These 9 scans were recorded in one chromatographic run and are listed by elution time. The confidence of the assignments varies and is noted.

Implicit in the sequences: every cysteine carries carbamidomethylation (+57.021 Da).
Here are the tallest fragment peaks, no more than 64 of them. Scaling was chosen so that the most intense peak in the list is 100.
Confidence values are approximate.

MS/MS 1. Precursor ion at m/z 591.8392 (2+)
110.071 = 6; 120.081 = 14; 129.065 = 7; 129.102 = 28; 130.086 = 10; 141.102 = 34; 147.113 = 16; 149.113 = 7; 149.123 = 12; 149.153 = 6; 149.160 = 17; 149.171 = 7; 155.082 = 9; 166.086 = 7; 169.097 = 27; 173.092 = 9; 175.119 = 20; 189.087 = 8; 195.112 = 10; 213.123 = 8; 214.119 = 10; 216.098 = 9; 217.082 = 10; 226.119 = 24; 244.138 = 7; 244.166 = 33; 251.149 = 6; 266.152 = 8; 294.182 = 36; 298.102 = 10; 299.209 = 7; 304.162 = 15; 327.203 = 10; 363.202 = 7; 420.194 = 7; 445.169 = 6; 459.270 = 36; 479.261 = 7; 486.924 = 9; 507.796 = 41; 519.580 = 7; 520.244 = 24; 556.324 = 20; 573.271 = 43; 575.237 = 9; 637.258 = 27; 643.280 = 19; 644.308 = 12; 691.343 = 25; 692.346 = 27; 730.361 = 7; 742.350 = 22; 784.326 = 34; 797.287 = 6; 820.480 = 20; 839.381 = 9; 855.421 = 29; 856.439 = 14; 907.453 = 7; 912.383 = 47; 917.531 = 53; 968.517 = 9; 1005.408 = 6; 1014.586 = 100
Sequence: APPPPIHAINR
Posterior probability: 0.99
Modifications: none; Measured neutral mass: 1181.664 Da
Fragment assignments:
y1 175.119
y7 820.480
y8 917.531
y8++ 459.270
y9 1014.586
y9++ 507.796
y10++ 556.324
b2 169.097
b3 266.152
b4 363.202
a2 141.102
immonium H 110.071

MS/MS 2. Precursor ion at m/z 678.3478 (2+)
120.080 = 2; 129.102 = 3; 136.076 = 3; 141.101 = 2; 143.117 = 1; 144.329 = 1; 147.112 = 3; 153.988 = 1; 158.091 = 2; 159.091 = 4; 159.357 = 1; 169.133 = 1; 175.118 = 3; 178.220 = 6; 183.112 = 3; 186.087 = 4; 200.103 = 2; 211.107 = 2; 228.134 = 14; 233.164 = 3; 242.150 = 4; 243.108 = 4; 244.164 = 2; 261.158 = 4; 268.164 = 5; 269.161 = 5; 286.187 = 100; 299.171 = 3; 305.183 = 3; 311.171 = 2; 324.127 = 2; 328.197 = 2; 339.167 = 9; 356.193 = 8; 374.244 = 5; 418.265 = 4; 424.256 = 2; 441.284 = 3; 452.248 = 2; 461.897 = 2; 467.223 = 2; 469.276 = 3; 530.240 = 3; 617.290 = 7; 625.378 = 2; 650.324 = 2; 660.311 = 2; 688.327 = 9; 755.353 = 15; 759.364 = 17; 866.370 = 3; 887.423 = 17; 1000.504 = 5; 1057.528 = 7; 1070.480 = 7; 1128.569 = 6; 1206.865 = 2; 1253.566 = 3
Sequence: LNAGLQAASEDPR[Methyl]
Posterior probability: 0.65
Alternatives: something else 0.35
Measured neutral mass: 1354.681 Da
Fragment assignments:
y2 286.187
y5 617.290
y6 688.327
y7 759.364
y8 887.423
y9 1000.504
y10 1057.528
y11 1128.569
b2 228.134
b3 299.171
b4 356.193
b5 469.276
y2-NH3 269.161
b2-NH3 211.107
b4-NH3 339.167
b5-NH3 452.248
a4 328.197
a5 441.284
internal NA-CO 158.091
internal NA 186.087
internal QA 200.103
internal LQ 242.150
internal NAG 243.108

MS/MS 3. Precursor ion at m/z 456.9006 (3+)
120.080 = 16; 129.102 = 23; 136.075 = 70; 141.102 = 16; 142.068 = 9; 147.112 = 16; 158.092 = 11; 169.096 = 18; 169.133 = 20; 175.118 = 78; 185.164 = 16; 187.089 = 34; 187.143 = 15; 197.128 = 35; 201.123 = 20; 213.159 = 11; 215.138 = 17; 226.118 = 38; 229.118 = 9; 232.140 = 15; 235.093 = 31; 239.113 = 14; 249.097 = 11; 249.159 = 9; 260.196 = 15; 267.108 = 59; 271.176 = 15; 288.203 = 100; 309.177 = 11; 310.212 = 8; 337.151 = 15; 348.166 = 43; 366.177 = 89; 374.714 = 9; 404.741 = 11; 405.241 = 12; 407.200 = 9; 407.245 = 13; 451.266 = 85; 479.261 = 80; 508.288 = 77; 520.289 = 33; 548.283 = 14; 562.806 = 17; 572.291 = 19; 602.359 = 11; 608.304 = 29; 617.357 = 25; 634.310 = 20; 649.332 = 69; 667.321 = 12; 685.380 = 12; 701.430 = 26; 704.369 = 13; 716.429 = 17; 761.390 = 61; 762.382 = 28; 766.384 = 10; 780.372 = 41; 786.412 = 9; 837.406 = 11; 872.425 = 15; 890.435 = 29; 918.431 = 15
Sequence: HEVLEGN[Ammonia-loss]VGYLR
Posterior probability: 0.75
Alternatives: something else 0.25
Measured neutral mass: 1367.680 Da
Fragment assignments:
y1 175.118
y2 288.203
y3 451.266
y4 508.288
y6 704.369
y7 761.390
y8 890.435
b2 267.108
b3 366.177
b4 479.261
b5 608.304
b9 918.431
y1-NH3 158.092
y2-NH3 271.176
y8-H2O 872.425
b2-H2O 249.097
b3-H2O 348.166
a2 239.113
internal VL-CO 185.164
internal EV-CO 201.123
internal VL 213.159
internal EV 229.118
immonium Y 136.075

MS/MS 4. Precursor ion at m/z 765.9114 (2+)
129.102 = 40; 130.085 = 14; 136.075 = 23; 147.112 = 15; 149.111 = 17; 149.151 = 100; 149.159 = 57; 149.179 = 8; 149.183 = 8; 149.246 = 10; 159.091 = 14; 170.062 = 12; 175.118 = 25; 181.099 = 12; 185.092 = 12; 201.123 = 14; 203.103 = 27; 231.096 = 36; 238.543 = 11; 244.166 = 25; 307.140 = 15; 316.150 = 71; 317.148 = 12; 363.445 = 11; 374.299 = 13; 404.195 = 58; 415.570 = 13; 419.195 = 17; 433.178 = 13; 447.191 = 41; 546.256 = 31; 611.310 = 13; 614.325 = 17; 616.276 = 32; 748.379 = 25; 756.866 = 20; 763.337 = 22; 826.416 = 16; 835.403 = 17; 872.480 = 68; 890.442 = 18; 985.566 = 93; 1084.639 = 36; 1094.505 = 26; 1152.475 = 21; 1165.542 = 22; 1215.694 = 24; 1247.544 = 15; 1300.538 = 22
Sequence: SDIMVLGDINTKPK
Posterior probability: 0.90
Modifications: none; Measured neutral mass: 1529.808 Da
Fragment assignments:
y1 147.112
y2 244.166
y8 872.480
y9 985.566
y10 1084.639
y11 1215.694
b3 316.150
b4 447.191
b5 546.256
y1-H2O 129.102
y1-NH3 130.085
a4 419.195

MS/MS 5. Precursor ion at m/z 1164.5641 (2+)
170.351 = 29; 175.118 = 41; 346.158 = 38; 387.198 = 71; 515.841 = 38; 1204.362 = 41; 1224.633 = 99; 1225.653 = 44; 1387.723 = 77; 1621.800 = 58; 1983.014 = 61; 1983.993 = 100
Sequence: CGKPYTYAYGLGLNHFVPDR
Posterior probability: 0.90
Modifications: only the fixed ones; Measured neutral mass: 2327.114 Da
Fragment assignments:
y1 175.118
y3 387.198
y11 1224.633
y12 1387.723
y14 1621.800
y17 1983.014
b3 346.158

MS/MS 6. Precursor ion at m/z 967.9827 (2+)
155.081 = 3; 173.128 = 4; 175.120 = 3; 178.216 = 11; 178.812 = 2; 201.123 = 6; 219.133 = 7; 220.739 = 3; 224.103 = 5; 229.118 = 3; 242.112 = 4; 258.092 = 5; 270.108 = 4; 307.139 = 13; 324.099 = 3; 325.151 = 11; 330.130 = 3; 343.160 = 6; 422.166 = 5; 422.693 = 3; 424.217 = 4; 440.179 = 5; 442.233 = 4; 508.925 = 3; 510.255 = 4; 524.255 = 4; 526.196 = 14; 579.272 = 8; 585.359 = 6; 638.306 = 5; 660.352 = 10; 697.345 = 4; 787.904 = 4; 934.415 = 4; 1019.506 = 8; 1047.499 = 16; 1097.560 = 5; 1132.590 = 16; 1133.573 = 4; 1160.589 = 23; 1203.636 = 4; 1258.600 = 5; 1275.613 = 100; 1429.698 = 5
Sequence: YCVRPNSGIIDPGSTVTV
Posterior probability: 0.90
Modifications: only the fixed ones; Measured neutral mass: 1933.951 Da
Fragment assignments:
y2 219.133
y7 660.352
b2 324.099
b4 579.272
b8 934.415
b9 1047.499
b9++ 524.255
b10 1160.589
b11 1275.613
b11++ 638.306
b13 1429.698
y2-H2O 201.123
b11-NH3 1258.600
a9 1019.506
a10 1132.590
internal PG 155.081
internal PGS-H2O 224.103
internal ID 229.118
internal PGS 242.112
internal DPG 270.108
internal PGST 343.160

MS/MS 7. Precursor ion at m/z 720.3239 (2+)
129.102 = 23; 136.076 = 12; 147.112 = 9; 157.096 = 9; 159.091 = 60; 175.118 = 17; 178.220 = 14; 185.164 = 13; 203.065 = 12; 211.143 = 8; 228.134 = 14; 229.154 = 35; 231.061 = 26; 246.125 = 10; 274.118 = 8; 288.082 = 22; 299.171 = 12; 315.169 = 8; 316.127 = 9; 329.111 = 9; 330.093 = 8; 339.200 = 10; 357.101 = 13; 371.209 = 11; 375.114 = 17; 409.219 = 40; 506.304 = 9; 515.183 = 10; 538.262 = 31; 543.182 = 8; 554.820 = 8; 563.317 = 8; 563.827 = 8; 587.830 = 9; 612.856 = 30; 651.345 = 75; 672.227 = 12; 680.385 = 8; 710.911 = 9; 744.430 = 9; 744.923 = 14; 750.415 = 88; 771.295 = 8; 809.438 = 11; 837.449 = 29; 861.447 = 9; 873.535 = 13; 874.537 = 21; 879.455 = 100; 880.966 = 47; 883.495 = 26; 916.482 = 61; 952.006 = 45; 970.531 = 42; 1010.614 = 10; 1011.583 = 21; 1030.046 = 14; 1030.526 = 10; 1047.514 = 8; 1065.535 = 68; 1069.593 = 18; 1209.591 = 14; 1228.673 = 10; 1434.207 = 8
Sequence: DDGSWEVIE[Methyl]GYR
Posterior probability: 0.25
Alternatives: DDGSWEVIEGYR[Methyl] 0.20; something else 0.55
Measured neutral mass: 1438.633 Da
Fragment assignments (best match):
y1 175.118
y4 538.262
y5 651.345
y6 750.415
y7 879.455
y8 1065.535
y10 1209.591
b2 231.061
b3 288.082
b4 375.114
y7-H2O 861.447
y8-H2O 1047.514
b4-H2O 357.101
b5-H2O 543.182
b6-H2O 672.227
b7-H2O 771.295
a2 203.065
internal SW-CO 246.125
internal SW 274.118
internal WE 316.127
immonium Y 136.076
immonium W 159.091

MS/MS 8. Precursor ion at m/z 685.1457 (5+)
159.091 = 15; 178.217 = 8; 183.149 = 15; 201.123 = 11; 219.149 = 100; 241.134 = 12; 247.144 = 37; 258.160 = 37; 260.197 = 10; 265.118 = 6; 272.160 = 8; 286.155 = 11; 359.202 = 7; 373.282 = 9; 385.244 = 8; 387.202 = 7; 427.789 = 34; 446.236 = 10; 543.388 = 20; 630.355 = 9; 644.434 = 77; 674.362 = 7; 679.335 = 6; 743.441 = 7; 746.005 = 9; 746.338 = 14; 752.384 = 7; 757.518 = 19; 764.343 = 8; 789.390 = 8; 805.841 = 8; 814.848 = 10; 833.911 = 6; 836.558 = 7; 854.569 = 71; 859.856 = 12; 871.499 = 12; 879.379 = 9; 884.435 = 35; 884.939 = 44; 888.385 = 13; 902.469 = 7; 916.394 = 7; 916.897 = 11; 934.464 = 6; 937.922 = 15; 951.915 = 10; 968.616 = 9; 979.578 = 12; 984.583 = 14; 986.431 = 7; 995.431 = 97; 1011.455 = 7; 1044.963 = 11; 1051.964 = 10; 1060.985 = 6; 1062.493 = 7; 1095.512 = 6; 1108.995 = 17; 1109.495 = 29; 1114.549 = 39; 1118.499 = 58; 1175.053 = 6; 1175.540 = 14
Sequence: none found
Measured neutral mass: 3420.692 Da

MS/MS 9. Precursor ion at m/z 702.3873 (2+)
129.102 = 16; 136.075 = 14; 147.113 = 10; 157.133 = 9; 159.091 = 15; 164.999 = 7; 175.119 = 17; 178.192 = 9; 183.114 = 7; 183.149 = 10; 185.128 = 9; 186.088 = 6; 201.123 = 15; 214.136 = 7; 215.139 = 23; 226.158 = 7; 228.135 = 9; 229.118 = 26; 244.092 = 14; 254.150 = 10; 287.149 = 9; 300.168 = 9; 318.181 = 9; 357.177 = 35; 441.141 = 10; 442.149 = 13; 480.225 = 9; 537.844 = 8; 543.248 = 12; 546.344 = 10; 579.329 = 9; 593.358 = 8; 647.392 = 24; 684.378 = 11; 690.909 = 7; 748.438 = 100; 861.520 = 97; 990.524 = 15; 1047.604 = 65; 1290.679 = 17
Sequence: unknown
Measured neutral mass: 1402.760 Da

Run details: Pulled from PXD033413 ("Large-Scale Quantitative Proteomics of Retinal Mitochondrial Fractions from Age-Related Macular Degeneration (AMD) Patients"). The sample analysed here came from Homo sapiens. Recorded for this sample: material: retinal pigment epithelium, organelle-enriched fraction; clinical group: early AMD (Minnesota Grading System stage 2). The protease used was trypsin. The instrument in this experiment was Orbitrap Fusion Lumos.